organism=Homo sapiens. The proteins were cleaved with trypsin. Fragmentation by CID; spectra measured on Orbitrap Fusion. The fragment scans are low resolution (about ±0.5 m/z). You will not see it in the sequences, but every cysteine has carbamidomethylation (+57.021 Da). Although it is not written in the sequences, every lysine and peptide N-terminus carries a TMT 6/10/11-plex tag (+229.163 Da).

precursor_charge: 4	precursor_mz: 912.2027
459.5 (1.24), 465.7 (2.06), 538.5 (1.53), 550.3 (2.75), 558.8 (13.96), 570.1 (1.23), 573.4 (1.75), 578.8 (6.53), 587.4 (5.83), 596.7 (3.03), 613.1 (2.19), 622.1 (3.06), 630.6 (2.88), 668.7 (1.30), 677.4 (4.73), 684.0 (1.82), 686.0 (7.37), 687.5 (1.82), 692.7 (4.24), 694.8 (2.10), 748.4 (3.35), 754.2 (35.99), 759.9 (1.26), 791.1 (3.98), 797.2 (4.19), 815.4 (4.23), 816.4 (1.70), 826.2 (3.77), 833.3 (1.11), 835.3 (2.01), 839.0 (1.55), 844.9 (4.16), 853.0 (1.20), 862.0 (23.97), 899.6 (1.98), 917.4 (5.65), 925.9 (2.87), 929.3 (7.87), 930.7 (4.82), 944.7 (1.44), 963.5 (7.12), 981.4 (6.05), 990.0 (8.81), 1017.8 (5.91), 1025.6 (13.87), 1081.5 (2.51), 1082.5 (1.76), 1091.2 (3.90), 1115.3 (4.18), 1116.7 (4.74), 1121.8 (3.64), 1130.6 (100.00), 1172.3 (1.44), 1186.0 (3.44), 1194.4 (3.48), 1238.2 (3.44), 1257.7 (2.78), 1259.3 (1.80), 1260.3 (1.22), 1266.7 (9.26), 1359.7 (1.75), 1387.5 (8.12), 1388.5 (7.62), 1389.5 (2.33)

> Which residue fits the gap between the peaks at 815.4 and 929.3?
It works out to 113.9, which fits asparagine (N) (residue mass 114.0).

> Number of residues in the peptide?
Peptide length = 29 residues.

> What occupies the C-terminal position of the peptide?
Lysine [K].

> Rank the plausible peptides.
1. QTNNQNWGSQPIAQQPLQGGDHSGNYGYK (0.99)

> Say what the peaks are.
ion	m/z
y19 2+	1130.6
y19 3+	754.2
y16 2+	990.0
b10	1387.5
b6	929.3
b10 13C	1388.5
b5	815.4
y18 2+	1081.5
b5 13C	816.4

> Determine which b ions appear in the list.
b5, b6 and b10.

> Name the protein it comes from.
Heterogeneous nuclear ribonucleoprotein Q (SYNCRIP, O60506), residues 579 to 607.

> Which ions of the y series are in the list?
y16, y18 and y19.